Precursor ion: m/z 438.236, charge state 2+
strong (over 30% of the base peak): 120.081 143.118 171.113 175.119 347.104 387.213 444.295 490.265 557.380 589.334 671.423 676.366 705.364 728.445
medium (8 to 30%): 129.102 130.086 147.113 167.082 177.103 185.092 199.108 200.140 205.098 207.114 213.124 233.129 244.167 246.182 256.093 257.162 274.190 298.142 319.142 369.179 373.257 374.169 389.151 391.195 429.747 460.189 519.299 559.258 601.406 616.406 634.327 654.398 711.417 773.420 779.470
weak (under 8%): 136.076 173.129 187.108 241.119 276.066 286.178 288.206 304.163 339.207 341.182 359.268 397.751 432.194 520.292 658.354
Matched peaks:
- y1 +K, 147.11
- y2 +V, 246.18
- y3 +L, 359.27
- y4 +C[+57.0215], 519.30
- y5 +D, 634.33
- y6 +A, 705.36
- b2 +GL, 171.11
- y1-H2O, 129.10
- y1-NH3, 130.09
- a2, 143.12
- internal-ADC[+57.0215], 347.10
- internal-DC[+57.0215]L, 389.15
- internal-LADC[+57.0215], 460.19
Candidates, best first:
1) GLADC[+57.0215]LVK (0.99)
Modified residues: carbamidomethylation on C5 | Molecular formula: C37H66N10O12S | Theoretical neutral mass: 874.4582 Da | Matched intensity: 29% | Cleavages seen: 6 of 7 | Precursor neutral mass: 874.457 Da | Residues the ladder does not order: G1-L2
Likely also present: FGNLAVVR/2 at m/z 438.26, with y1 175.12, b2 205.10, y2 274.19, b3 319.14, y3 373.26, y4 444.30, y5 557.38, y6 671.42, y7 728.45

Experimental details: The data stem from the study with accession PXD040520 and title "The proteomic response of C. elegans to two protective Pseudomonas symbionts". Organism(s): Caenorhabditis elegans. Sample details: material: whole body; genotype: wild type; treatment: Pseudomonas lurida MYb11; time: 12 h post L4 (young adult); medium: peptone-free medium plates. Digest: trypsin. Measured on Orbitrap Fusion Lumos (HCD).